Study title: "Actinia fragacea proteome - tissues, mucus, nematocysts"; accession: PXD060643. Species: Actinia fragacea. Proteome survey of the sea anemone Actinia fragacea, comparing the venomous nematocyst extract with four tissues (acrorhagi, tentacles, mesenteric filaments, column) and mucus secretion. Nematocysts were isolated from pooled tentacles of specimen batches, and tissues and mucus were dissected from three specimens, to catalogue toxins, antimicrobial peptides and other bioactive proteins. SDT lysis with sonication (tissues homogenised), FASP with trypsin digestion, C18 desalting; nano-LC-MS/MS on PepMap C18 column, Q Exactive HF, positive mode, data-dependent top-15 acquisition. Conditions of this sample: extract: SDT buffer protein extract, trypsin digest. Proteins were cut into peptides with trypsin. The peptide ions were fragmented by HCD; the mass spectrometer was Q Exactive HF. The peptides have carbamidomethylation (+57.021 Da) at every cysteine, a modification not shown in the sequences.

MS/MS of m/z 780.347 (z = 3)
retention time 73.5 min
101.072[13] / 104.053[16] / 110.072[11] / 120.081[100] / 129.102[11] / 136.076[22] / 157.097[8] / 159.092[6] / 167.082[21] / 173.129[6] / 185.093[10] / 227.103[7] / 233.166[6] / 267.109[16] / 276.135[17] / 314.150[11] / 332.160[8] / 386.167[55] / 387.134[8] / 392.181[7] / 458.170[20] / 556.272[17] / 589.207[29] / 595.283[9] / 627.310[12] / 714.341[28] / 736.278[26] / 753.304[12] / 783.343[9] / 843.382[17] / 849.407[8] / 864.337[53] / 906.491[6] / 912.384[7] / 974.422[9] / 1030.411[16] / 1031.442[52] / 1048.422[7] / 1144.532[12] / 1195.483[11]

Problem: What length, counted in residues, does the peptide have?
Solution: The peptide is 21 residues long.

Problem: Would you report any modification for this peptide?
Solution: No modifications to list.

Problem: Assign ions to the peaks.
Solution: 120.081 [immonium F], 386.167 [y3+], 864.337 [b7+], 1031.442 [y10+], 589.207 [b5+], 714.341 [y7+], 736.278 [b6+], 167.082 [internal PS-H2O], 458.170 [b4+], 556.272 [y5+], 276.135 [internal FQ], 843.382 [y8+], 267.109 [internal HE], 1030.411 [b9-H2O+], 104.053 [immonium M], 101.072 [immonium Q], 627.310 [y6+], 1144.532 [y11+], 314.150 [internal PSF-H2O], 110.072 [immonium H], 1195.483 [b10+], 185.093 [internal PS], 974.422 [y9+], 387.134 [b3+], 332.160 [internal PSF], 157.097 [internal PS-CO], 227.103 [internal PE], 1048.422 [b9+]

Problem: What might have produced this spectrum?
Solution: CPEAMFQPSFLGMESAGIHET
Certainty: 0.99

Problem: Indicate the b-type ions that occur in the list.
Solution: b3, b4, b5, b6, b7, b9 and b10.

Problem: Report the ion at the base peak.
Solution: The identity of the m/z 120.081 peak is immonium F: the immonium ion of phenylalanine.

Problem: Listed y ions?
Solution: y3, y5, y6, y7, y8, y9, y10 and y11.

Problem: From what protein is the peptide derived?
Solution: Actin, cytoplasmic-like (LOC116301916, A0A6P8IJM9, Actinia tenebrosa), residues 258 to 278 (other genes whose proteins hold it: 1).